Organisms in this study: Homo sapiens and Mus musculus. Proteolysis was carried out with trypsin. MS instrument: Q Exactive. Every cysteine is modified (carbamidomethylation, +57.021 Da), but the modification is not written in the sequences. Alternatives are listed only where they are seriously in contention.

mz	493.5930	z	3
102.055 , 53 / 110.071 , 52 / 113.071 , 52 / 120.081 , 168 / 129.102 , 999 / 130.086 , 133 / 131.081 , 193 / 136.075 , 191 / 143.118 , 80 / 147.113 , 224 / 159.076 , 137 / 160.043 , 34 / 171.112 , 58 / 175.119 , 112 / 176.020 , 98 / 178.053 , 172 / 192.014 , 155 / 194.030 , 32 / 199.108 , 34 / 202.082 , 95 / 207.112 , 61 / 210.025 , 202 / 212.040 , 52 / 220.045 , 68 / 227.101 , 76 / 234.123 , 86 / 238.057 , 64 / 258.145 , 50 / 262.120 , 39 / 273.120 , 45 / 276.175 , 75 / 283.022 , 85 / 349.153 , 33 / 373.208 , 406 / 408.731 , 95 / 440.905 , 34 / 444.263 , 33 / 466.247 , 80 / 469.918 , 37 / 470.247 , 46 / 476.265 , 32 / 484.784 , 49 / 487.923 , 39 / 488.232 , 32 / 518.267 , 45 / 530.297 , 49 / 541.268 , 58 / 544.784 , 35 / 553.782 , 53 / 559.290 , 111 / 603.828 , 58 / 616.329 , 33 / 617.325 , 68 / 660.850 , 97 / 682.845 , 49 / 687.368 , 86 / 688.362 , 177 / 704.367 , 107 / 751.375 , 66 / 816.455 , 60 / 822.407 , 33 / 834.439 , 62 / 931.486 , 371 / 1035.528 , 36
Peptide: ASNFKPFAKDPEK (confidence 99%)
Mods: none
Elemental formula: C68H103N17O20
Precursor mass error: +0.4 ppm
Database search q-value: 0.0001
Source protein: G patch domain-containing protein 1 (GPATCH1, Q9BRR8)
Residues: 500-512
Order not fixed by the main ion series: P11-E12
Peak identities:
y1: 147.113
y3: 373.208
y4: 488.232
y5: 616.329
y6: 687.368
y7: 834.439
y8: 931.486
y8^2: 466.247
y9^2: 530.297
y10^2: 603.828
y11^2: 660.850
y11^3: 440.905
y12^2: 704.367
b2: 159.076
b3: 273.120
b10^2: 553.782
y1-H2O: 129.102
y1-NH3: 130.086
y2-H2O: 258.145
b10-H2O^2: 544.784
a2: 131.081
internal SNF: 349.153
internal KPFA: 444.263
internal PFAKD: 559.290
Imm-E: 102.055
Imm-F: 120.081